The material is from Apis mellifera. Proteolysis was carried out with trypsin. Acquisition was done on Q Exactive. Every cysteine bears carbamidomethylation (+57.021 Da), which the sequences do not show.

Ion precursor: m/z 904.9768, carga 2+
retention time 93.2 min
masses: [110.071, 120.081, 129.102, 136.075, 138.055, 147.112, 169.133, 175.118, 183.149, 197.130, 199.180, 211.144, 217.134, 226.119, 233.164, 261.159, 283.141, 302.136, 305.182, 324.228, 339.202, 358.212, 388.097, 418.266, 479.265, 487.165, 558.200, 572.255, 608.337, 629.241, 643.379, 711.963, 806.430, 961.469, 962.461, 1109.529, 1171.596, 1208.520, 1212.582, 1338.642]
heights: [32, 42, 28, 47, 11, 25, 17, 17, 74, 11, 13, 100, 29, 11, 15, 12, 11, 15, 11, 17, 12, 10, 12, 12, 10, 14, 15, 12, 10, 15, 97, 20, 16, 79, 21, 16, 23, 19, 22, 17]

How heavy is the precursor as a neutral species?
1807.939 Da; that is (m/z − 1.00728) times 2.

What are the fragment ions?
147.112 is y1 +K, 305.182 is y3 +TG, 418.266 is y4 +L, 643.379 is y6 +PQ, 806.430 is y7 +Y, 1338.642 is y11, 261.159 is b2 +LF, 358.212 is b3 +P, 129.102 is y1-H2O, 1208.520 is y10-NH3, 233.164 is a2, 324.228 is int(PLI), 339.202 is int(PQL), 120.081 is immonium F, 136.075 is immonium Y

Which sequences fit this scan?
LFPLIQCMYPQLTGK
Conf.: almost certain, 99%

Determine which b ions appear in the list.
b2 and b3.

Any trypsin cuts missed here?
Count: 0.

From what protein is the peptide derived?
Polyadenylate-binding protein (LOC412602, A0A7M7LMV6), residues 568 to 582.

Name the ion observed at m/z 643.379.
m/z 643.379 is due to y6, that is, the last 6 residues (PQLTGK), charge 1+.